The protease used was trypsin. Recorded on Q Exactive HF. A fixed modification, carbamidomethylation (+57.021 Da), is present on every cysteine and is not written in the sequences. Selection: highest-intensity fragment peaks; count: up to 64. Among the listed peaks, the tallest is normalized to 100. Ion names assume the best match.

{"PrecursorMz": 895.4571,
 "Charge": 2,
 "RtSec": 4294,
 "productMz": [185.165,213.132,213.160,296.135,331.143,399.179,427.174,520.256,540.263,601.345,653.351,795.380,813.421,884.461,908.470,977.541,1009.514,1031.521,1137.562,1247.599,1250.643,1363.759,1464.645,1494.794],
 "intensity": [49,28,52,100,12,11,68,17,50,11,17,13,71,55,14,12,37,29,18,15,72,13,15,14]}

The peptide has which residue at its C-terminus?
Lysine [K].

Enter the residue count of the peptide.
The peptide is 15 residues long.

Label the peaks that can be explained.
  520.256 y4
  795.380 y6
  908.470 y7
  1009.514 y8
  1137.562 y9
  1250.643 y10
  1363.759 y11
  1494.794 y12
  296.135 b3
  427.174 b4
  540.263 b5
  653.351 b6
  977.541 b9-H2O
  399.179 a4

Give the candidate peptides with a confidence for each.
1. TGHMILQTLFQNCVK - 99%
Another precursor seems to contribute: IVIGCDTFAPDINGAAR (2+), giving b2 213.160, y6 601.345, y8 813.421, y9 884.461, y12 1247.599